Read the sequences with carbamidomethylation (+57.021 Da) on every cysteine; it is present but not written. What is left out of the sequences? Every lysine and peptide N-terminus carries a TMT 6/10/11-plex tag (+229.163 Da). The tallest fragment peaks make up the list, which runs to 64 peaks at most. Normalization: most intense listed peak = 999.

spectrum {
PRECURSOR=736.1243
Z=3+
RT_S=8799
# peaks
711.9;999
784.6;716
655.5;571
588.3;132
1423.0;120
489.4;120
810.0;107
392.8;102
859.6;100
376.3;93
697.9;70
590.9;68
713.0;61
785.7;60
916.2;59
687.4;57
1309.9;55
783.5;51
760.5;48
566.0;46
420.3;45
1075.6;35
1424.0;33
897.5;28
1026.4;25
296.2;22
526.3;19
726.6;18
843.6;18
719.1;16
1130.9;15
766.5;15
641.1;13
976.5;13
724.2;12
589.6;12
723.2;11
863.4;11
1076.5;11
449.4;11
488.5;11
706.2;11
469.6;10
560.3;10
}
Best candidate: LRPQDVLEEIPVVLK
Match confidence: 0.99
Calculated monoisotopic mass: 2205.3502 Da
Error: +0.4 ppm
Intensity explained: 87%
Bonds covered: 8 of 14
Protein: Eukaryotic translation initiation factor 3 subunit H (PAPYR_3760, A0ABQ8ULH4)
Residues whose order the peaks leave open: L1-D5, V6-E8
Annotated peaks: 376.3 [y1]; 392.8 [y5(2+)]; 420.3 [b5(2+)]; 489.4 [y2]; 588.3 [y3]; 590.9 [b8(2+)]; 655.5 [b9(2+)]; 687.4 [y4]; 711.9 [b10(2+)]; 760.5 [b11(2+)]; 784.6 [y5]; 785.7 [y5 13C]; 810.0 [b12(2+)]; 859.6 [b13(2+)]; 897.5 [y6]; 916.2 [b14(2+)]; 1026.4 [y7]; 1309.9 [b9]; 1423.0 [b10]; 1424.0 [b10 13C]

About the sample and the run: Species sampled: Paratrimastix pyriformis. Sample details: material: cells; tmt channels: differential centrifugation subcellular fractions (LOPIT). Digestion was done with trypsin. Spectra from Orbitrap Fusion, fragmentation method CID. The fragment scans are low resolution (about ±0.5 m/z).